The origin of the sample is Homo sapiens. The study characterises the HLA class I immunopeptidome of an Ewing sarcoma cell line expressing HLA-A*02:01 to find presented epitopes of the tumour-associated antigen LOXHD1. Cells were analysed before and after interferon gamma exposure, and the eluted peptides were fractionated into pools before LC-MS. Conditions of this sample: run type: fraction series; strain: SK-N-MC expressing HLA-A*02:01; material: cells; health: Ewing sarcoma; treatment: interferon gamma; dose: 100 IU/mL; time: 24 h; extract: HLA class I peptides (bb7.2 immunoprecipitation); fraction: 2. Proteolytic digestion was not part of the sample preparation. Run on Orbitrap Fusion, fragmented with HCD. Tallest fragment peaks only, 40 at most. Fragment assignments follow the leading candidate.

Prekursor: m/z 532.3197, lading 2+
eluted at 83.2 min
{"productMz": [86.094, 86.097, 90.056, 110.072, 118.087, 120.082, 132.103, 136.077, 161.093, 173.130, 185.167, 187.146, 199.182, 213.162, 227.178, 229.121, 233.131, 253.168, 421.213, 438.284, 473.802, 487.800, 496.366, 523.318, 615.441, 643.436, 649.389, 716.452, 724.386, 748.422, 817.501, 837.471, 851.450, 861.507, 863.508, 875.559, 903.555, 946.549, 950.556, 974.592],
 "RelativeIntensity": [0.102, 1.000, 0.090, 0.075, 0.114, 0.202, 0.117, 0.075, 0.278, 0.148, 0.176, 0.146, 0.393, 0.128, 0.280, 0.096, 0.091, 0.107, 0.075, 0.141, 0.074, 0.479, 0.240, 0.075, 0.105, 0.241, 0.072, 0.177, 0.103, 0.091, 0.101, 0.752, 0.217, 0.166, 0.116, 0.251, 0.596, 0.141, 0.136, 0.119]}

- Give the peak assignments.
  90.056: y1 +A; 161.093: y2 +A; 421.213: y4 +PY; 724.386: y6 +RF; 837.471: y7 +L; 950.556: y8 +L; 227.178: b2 +LL; 496.366: b4 +LR; 643.436: b5 +F; 903.555: b7 +PY; 974.592: b8 +A; 487.800: b8(2+); 199.182: a2; 615.441: a5; 875.559: a7; 523.318: p-H2O(2+); 86.097: L/I immonium; 120.082: F immonium; 136.077: Y immonium

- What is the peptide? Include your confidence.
  1. LLLRFPYAA (0.99)
Likely co-fragmented peptide: SLFRVITEV/2 at m/z 532.31, with 118.087: y1; 716.452: b6; 817.501: b7; 863.508: y7; 946.549: b8